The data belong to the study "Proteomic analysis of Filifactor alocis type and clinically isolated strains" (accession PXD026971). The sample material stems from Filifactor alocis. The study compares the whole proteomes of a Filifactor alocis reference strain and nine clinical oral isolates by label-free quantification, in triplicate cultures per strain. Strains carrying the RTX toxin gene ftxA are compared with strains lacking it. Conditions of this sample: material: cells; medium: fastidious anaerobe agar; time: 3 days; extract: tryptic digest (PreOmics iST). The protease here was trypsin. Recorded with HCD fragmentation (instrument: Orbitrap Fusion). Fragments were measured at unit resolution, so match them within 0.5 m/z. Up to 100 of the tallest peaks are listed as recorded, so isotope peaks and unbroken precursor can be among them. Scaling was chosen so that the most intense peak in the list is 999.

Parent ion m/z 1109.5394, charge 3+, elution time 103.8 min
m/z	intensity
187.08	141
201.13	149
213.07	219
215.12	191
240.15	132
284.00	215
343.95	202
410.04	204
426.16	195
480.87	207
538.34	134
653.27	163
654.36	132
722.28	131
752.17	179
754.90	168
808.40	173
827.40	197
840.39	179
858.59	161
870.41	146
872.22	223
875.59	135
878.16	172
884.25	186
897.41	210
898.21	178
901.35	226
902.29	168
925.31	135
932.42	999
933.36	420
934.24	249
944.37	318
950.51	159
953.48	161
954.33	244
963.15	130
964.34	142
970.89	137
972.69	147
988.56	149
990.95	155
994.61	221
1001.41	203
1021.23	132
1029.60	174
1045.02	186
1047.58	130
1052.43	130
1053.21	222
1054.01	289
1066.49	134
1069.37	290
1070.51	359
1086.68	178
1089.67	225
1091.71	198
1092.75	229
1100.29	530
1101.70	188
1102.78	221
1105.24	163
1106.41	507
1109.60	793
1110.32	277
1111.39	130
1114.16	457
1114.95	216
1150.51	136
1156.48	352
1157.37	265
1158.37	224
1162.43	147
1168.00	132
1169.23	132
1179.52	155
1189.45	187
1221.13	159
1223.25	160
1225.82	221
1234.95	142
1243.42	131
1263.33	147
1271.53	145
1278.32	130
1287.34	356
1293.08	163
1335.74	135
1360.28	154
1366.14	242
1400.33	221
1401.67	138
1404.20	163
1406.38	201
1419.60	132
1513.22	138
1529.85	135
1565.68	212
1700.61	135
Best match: YLGEKIDIPAPDVNTN(deam)GQIMSWMVDEYVK (80%); YLGEKIDIPAPDVN(deam)TNGQIMSWMVDEYVK (5%)
The peaks do not settle the modification site.
Source protein: Glutamate dehydrogenase (gluD, D6GU59) | Protein positions: 135-163 | Organism: Filifactor alocis
Ions assigned for the leading candidate:
538.34 → y4
653.27 → y5
752.17 → y6
1069.37 → y8
1156.48 → y9
1287.34 → y10
1700.61 → y14
901.35 → y15 2+
1114.16 → y19 2+
932.42 → b8
1029.60 → b9
1100.29 → b10
964.34 → b18 2+
1179.52 → b11-H2O
933.36 → b8 isotope
1157.37 → y9 isotope